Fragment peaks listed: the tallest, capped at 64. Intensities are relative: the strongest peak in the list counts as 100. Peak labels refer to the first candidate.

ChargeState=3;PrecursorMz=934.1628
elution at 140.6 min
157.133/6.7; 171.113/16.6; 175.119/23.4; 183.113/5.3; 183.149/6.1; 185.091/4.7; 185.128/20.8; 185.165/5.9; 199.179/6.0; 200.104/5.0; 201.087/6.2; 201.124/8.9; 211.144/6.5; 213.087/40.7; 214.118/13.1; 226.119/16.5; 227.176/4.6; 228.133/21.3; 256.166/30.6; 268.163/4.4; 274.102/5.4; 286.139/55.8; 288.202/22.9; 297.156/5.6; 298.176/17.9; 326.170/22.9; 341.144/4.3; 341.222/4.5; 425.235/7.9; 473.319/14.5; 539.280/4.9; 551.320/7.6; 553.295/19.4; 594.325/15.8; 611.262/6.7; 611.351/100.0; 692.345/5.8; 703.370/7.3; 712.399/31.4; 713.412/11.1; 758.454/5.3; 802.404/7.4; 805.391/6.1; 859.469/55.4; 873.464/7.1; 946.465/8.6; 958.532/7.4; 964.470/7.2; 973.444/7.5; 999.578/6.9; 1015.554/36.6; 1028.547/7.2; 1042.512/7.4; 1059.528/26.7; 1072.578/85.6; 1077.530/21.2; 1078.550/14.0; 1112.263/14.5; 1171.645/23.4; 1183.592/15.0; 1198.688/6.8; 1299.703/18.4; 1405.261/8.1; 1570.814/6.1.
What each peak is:
175.119  y1 +R
288.202  y2 +L
611.351  y5 +PPE
712.399  y6 +T
859.469  y7 +F
958.532  y8 +V
1015.554  y9 +G
1072.578  y10 +G
1171.645  y11 +V
1299.703  y12 +Q
185.128  b2 +AL
256.166  b3 +A
692.345  b7
1077.530  b11
594.325  y5-NH3
1059.528  b11-H2O
157.133  a2
183.113  internal-SL-H2O
183.149  internal-LP-CO
185.091  internal-PD-CO
201.124  internal-SL
211.144  internal-LP
213.087  internal-PD
214.118  internal-VGG
228.133  internal-VQ
298.176  internal-SLP
326.170  internal-LPD
553.295  internal-PDIVQ
Top candidate: ALAMTGFNASLPDIVQVGGVFTPPELR
Est. probability: 0.99
PTMs: none
Chemical formula: C127H202N32O37S
Precursor error: +1.3 ppm
Backbone bonds with an ion: 14 of 26
Protein's organism: Ruegeria pomeroyi
Observed mass: 2799.467 Da
Order not fixed by the main ion series: A1-L2, M4-F7, N8-L11, P12-V15, P23-E25

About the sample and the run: Species in the dataset: Alteromonas macleodii and Ruegeria pomeroyi DSS-3. Recorded for this sample: strain: DSS-3; material: cells; medium: acetate. Protein digestion was performed with trypsin. Data were collected on Orbitrap Fusion.